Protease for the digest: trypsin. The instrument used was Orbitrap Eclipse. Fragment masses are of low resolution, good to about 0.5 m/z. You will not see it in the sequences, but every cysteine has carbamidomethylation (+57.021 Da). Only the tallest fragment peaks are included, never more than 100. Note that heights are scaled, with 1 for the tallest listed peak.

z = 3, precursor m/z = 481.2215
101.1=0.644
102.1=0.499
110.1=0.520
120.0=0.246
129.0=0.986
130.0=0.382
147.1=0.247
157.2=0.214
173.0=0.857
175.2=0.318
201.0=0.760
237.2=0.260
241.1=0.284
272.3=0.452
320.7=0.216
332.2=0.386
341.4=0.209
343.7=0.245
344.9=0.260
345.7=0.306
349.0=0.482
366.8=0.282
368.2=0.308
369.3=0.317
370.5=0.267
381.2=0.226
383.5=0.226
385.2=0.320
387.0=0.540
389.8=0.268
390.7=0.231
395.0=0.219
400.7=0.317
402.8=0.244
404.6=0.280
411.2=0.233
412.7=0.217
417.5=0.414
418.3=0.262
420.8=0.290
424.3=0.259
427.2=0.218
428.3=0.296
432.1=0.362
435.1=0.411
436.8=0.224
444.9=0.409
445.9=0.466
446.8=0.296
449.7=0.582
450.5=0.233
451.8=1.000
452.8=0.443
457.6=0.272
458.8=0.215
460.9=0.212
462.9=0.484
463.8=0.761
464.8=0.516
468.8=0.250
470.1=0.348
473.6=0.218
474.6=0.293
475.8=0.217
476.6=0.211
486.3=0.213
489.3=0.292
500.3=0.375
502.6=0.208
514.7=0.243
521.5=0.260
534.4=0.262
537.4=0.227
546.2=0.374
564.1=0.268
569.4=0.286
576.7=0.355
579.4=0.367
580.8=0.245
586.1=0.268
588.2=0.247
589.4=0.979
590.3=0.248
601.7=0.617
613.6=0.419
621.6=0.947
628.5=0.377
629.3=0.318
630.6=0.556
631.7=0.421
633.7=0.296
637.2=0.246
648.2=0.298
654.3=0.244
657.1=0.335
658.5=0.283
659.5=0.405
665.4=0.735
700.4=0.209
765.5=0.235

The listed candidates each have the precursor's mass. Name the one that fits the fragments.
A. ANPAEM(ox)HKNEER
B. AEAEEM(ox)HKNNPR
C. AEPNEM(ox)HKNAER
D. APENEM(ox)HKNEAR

B, that is, AEAEEM(ox)HKNNPR. Looking at matched b and y ions, we get 4 for A, 11 for B, 7 for C and 5 for D.

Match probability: 0.99
Matched peaks: 110.1: imm. H, 157.2: y1-H2O, 173.0: a2, 175.2: y1, 201.0: b2, 272.3: y2 or b3, 383.5: y6++, 500.3: y4, 521.5: y8++, 586.1: y9++ or b10++, 621.6: y10++, 628.5: y5, 765.5: y6